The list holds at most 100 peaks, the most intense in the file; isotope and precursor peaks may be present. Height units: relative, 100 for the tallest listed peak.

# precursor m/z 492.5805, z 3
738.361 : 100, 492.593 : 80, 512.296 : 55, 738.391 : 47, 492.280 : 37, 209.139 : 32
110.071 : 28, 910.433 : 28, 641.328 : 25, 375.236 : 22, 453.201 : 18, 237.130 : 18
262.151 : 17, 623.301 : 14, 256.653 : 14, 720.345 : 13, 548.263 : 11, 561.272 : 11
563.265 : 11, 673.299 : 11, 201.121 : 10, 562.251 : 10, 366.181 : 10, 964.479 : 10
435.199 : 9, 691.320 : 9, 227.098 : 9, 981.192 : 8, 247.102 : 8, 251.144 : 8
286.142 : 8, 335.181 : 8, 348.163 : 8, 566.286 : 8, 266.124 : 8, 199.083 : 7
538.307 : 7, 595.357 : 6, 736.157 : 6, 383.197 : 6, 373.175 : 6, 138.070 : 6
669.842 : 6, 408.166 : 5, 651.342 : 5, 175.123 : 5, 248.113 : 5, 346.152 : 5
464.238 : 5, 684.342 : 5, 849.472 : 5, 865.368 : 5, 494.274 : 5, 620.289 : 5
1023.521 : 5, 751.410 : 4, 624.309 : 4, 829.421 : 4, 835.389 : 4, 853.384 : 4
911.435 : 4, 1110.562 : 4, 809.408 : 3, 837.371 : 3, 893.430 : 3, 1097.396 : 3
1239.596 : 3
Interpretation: HVESIGDPEHISR (99%)
PTMs: none
Formula: C62H98N20O22
Calculated monoisotopic mass: 1474.7165 Da
Peak annotations: 110.071: imm. H; 209.139: a2; 237.130: b2; 256.653: y4++; 262.151: y2; 286.142: internal IGD; 348.163: b3-H2O; 366.181: b3; 373.175: internal SIGD; 375.236: y3; 435.199: b4-H2O; 453.201: b4; 494.274: y4-H2O; 512.296: y4; 566.286: b5; 620.289: y11++; 641.328: y5; 669.842: y12++; 720.345: b7-H2O; 738.361: parent++; 738.391: y6; 835.389: b8; 910.433: y8; 911.435: y8 isotope; 1023.521: y9; 1110.562: y10; 1239.596: y11

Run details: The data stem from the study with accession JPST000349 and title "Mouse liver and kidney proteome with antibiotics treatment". The sample was prepared from Mus musculus. The digestion used trypsin. Note that the instrument was TripleTOF 5600.